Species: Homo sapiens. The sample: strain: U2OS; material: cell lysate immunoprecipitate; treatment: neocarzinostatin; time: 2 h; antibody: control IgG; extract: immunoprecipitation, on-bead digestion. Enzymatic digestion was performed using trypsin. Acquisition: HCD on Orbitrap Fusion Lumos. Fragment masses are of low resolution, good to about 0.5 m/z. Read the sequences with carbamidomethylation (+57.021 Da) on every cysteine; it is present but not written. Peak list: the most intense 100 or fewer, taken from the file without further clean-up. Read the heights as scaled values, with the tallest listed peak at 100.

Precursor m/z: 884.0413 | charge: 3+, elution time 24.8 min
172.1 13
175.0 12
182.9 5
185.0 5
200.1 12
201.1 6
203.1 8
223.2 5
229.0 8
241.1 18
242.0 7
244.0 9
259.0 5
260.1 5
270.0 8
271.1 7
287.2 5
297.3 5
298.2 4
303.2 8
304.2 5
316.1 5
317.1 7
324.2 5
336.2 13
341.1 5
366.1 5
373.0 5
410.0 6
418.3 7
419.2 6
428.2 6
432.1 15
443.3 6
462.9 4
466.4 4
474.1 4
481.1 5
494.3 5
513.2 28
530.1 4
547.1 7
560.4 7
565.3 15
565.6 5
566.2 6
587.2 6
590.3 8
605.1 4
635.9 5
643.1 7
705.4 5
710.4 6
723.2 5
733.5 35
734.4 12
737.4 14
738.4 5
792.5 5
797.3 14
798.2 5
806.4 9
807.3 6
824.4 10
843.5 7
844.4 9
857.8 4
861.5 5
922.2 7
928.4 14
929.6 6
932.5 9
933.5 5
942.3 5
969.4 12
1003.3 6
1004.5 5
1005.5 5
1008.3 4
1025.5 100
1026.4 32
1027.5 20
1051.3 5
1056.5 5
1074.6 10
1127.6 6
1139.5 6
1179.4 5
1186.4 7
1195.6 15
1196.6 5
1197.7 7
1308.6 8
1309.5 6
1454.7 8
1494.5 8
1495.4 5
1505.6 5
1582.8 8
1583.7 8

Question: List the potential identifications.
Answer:
1) QASASYDSEEEEEGLPMSYDEKR | 0.99

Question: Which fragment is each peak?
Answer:
175.0,y1
303.2,y2
432.1,y3
710.4,y5
797.3,y6
928.4,y7
1025.5,y8
513.2,y8^2
1195.6,y10
1582.8,y13
200.1,b2
287.2,b3
723.2,b7
270.0,b3-NH3
341.1,b4-NH3
428.2,b5-NH3
1051.3,b10-NH3
1179.4,b11-H2O
1494.5,b14-H2O
172.1,a2
259.0,a3
798.2,y6 isotope
1026.4,y8 isotope
1196.6,y10 isotope
1495.4,b14-H2O isotope
1583.7,y13 isotope

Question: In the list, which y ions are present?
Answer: y1, y2, y3, y5, y6, y7, y8, y10 and y13.

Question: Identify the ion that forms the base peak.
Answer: Assignment for m/z 1025.5: y8, i.e. the last 8 residues (PMSYDEKR), charge 1+.

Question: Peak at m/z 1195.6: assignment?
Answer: mz=1195.6; ion=y10; description=the last 10 residues (GLPMSYDEKR), charge 1+